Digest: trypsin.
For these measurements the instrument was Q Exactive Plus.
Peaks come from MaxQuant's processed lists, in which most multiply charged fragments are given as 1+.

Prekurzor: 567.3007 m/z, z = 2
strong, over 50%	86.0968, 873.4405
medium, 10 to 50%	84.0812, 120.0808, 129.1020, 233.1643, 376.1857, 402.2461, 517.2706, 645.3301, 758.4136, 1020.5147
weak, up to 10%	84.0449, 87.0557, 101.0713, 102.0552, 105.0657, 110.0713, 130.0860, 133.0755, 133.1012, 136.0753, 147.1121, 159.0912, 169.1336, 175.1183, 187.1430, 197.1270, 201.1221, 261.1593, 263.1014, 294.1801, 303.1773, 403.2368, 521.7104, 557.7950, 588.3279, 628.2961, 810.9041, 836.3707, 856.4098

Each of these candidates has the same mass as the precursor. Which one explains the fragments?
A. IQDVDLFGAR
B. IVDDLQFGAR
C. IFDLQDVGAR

Candidate C.

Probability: 99%
Ion assignments: {"immonium L/I": 86.0968, "y8": 873.4405, "immonium F": 120.0808, "a2": 233.1643, "y9": 1020.5147, "y7": 758.4136, "b3": 376.1857, "y4": 402.2461, "y6": 645.3301, "y5": 517.2706, "immonium Q-NH3": 84.0449, "b2": 261.1593, "immonium Q": 101.0713, "y1": 175.1183, "internal FD": 263.1014, "y3": 303.1773, "y8-NH3": 856.4098}